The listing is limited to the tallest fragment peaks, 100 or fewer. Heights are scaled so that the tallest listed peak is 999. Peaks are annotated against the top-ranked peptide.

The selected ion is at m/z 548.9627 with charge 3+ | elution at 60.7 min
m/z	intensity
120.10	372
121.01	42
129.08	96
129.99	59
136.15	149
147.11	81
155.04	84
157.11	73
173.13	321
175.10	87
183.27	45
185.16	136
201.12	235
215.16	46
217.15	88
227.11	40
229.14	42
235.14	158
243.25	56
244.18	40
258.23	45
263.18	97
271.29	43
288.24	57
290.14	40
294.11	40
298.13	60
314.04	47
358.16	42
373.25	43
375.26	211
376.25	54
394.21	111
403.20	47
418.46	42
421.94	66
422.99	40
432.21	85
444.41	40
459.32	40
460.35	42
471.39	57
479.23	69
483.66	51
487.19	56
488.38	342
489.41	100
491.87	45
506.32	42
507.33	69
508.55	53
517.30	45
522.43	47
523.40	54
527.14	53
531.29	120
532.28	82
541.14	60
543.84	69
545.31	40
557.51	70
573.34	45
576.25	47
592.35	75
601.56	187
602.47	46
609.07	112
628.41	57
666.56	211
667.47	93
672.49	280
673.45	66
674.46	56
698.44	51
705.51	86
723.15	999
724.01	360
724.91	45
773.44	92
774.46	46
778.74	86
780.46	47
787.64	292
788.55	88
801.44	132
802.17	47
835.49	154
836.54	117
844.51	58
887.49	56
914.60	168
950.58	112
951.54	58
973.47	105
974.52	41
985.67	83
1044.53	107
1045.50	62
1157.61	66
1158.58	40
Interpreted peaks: 175.10: y1; 288.24: y2; 375.26: y3; 488.38: y4; 601.56: y5; 672.49: y6; 394.21: y7++; 531.29: y9++; 609.07: y10++; 666.56: y11++; 723.15: y12++; 201.12: b2; 698.44: b6; 973.47: b8; 1044.53: b9; 1157.61: b10; 157.11: y1-H2O; 173.13: a2; 787.64: y13++ or y7; 376.25: y3 isotope; 489.41: y4 isotope; 602.47: y5 isotope; 673.45: y6 isotope; 974.52: b8 isotope; 1045.50: b9 isotope; 1158.58: b10 isotope
Proposed peptides:
  AELDRLC[+57.0215]DALISIR - 99%
Modifications: carbamidomethylation on C7 | Calculated mass: 1643.8665 Da | Precursor error: -0.1 ppm | Intensity explained: 44% | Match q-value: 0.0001 | Protein match: glycine dehydrogenase (aminomethyl-transferring) (A0A913YKH8) | Location: 659-672 | Order taken from the database: A1-E2

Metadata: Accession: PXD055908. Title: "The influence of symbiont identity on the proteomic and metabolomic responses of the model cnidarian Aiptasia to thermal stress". Source species: Exaiptasia diaphana. Conditions of this sample: material: host tissue fraction (symbionts removed). Protease: trypsin. The peptide ions were fragmented by HCD; the mass spectrometer was Orbitrap Fusion Lumos. Fragments were measured at unit resolution, so match them within 0.5 m/z.